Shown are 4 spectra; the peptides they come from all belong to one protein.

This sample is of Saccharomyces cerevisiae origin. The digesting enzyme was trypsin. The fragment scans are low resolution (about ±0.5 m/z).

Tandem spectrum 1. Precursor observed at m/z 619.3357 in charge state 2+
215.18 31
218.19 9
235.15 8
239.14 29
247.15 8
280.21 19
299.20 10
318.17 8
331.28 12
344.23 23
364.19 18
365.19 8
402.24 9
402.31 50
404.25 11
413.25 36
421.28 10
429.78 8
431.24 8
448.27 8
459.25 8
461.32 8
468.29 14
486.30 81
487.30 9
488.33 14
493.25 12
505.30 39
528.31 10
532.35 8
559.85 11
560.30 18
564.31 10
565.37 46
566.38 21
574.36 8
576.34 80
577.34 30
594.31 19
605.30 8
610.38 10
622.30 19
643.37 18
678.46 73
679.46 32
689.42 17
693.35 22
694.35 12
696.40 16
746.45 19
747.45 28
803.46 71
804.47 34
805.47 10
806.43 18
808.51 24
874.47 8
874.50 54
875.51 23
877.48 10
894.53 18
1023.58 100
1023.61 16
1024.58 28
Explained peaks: [(218.19, "y2"), (331.28, "y3"), (402.31, "y4"), (565.37, "y5"), (678.46, "y6"), (404.25, "y7 2+"), (894.53, "y8"), (1023.58, "y9"), (215.18, "b2"), (344.23, "b3"), (431.24, "b4"), (560.30, "b5"), (877.48, "y8-NH3"), (413.25, "b4-H2O"), (610.38, "parent-H2O 2+"), (566.38, "y5 M+1"), (679.46, "y6 M+1")]
Plausible peptides: {"TLESELYAIAK": "99%"}

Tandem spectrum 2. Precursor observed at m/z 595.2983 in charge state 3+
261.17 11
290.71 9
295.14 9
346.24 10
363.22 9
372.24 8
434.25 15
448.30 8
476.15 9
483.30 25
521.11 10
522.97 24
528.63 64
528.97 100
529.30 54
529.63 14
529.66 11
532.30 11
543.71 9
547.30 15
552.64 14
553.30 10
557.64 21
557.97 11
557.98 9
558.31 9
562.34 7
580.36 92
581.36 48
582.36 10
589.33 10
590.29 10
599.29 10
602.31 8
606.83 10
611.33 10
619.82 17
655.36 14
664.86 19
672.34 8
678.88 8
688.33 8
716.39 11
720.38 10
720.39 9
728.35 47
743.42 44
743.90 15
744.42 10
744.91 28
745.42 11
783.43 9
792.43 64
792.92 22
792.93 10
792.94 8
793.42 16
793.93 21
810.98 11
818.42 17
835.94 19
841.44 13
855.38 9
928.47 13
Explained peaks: [(346.24, "y3"), (483.30, "y4"), (580.36, "y5"), (743.42, "y6"), (372.24, "y6 2+"), (664.86, "y11 2+"), (743.90, "y13 2+"), (792.43, "y14 2+"), (528.97, "y14 3+"), (835.94, "y15 2+"), (928.47, "b9"), (562.34, "y5-H2O")]
Plausible peptides: {"LSPGTIDDELYPHQAK": "99%"}

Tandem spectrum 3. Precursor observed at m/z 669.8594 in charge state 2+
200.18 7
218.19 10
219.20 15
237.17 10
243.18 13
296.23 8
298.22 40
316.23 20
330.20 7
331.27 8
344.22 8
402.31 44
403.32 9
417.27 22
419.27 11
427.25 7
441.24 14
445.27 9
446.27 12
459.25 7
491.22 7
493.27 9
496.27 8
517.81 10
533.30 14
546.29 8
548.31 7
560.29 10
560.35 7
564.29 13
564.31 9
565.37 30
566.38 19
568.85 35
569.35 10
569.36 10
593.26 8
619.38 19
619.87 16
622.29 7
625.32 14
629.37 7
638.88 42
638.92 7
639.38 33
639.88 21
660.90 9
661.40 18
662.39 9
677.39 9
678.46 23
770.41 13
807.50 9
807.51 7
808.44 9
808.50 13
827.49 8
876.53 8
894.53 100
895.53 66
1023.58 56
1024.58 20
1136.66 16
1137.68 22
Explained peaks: [(218.19, "y2"), (331.27, "y3"), (402.31, "y4"), (565.37, "y5"), (678.46, "y6"), (807.50, "y7"), (894.53, "y8"), (1023.58, "y9"), (1136.66, "y10"), (568.85, "y10 2+"), (619.38, "y11 2+"), (316.23, "b3"), (445.27, "b4"), (200.18, "y2-H2O"), (548.31, "y5-NH3"), (876.53, "y8-H2O"), (298.22, "b3-H2O"), (427.25, "b4-H2O"), (417.27, "a4"), (660.90, "parent-H2O 2+"), (403.32, "y4 M+1"), (895.53, "y8 M+1"), (1024.58, "y9 M+1")]
Plausible peptides: {"TTLESELYAIAK": "99%"}

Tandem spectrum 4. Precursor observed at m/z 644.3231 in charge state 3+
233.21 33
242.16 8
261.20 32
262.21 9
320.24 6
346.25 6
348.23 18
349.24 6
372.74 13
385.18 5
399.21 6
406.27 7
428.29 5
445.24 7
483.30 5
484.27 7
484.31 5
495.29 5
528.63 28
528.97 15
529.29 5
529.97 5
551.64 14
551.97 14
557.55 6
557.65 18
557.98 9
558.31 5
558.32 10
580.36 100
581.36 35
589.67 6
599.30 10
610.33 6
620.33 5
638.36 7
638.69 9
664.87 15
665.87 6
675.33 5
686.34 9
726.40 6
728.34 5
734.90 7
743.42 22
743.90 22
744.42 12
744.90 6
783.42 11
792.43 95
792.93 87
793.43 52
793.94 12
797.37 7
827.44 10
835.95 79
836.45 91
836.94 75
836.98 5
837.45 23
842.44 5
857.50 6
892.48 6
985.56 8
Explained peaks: [(346.25, "y3"), (483.30, "y4"), (242.16, "y4 2+"), (580.36, "y5"), (743.42, "y6"), (985.56, "y8"), (664.87, "y11 2+"), (743.90, "y13 2+"), (792.43, "y14 2+"), (528.97, "y14 3+"), (835.95, "y15 2+"), (557.65, "y15 3+"), (892.48, "y16 2+"), (261.20, "b2"), (348.23, "b3"), (445.24, "b4"), (857.50, "b15 2+"), (726.40, "y6-NH3"), (599.30, "y10-H2O 2+"), (783.42, "y14-H2O 2+"), (233.21, "a2"), (320.24, "a3"), (638.69, "parent-H2O 3+"), (581.36, "y5 M+1")]
Plausible peptides: {"FLSPGTIDDELYPHQAK": "99%"}

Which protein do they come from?
V-type proton ATPase subunit a, vacuolar isoform (VPH1, P32563).

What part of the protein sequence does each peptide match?
TTLESELYAIAK (293-304), TLESELYAIAK (294-304), FLSPGTIDDELYPHQAK (616-632), LSPGTIDDELYPHQAK (617-632).

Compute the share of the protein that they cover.
Residues covered: 29; residues in the protein: 840; coverage: 3%.